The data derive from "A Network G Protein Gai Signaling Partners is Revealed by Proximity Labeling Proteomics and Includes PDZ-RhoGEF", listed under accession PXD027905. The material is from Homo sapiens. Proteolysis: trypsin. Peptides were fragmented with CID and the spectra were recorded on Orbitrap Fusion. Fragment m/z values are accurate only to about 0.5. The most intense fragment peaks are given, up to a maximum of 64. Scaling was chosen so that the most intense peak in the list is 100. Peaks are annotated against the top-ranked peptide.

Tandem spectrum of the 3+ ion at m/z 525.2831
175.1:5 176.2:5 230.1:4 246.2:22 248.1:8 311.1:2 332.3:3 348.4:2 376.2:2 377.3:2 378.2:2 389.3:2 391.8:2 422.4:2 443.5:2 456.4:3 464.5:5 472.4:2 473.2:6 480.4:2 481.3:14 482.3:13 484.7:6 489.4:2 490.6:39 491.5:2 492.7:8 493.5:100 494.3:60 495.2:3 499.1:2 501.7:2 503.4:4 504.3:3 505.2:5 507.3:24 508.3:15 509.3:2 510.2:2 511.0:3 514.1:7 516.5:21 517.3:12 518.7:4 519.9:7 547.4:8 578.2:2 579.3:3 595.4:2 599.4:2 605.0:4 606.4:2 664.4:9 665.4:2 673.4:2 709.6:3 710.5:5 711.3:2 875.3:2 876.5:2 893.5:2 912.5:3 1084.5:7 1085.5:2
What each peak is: {"507.3": "y2+", "1084.5": "y7+", "377.3": "b1+", "489.4": "y2-H2O+", "472.4": "b2-H2O+", "490.6": "b6++ or b2+", "1085.5": "y7+ iso1"}
Suggested sequence: [TMT6plex]-M[Oxidation]IFDVESMK[TMT6plex] (prob. 0.40) / something unlisted (prob. 0.60)
Measured neutral mass: 1572.827 Da